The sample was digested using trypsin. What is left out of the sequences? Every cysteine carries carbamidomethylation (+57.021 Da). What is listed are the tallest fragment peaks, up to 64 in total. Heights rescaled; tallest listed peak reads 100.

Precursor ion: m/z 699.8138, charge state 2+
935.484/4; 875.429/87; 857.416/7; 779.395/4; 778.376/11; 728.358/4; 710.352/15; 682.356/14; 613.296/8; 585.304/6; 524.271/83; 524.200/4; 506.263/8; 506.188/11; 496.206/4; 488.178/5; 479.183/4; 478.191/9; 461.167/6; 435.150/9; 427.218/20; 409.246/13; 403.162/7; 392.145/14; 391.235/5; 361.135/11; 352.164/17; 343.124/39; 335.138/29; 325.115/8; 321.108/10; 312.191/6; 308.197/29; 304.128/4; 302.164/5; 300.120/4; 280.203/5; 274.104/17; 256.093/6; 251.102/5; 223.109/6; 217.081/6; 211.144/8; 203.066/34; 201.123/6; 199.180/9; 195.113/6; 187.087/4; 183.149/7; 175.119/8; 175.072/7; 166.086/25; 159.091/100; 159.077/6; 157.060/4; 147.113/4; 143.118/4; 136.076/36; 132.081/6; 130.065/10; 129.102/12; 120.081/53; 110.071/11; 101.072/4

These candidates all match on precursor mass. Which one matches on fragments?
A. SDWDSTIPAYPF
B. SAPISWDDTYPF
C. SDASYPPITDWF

The answer is C. Matched b and y fragment ions: 2 for A, 2 for B and 8 for C.

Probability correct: 99%
Peak labels:
120.081  F immonium
136.076  Y immonium
159.077  internal AS
159.091  W immonium
166.086  y1
175.072  a2
183.149  internal PI-28
195.113  internal PP
203.066  b2
211.144  internal PI
217.081  internal TD
223.109  internal SY-28
251.102  internal SY
256.093  b3-18
274.104  b3
308.197  internal PPI
312.191  internal PIT
343.124  b4-18
352.164  y2
361.135  b4
403.162  internal TDW
409.246  internal PPIT
427.218  internal PITD
496.206  a5
506.188  b5-18
524.200  b5
524.271  internal PPITD
613.296  internal PITDW
710.352  internal PPITDW
778.376  y6
857.416  y7-18
875.429  y7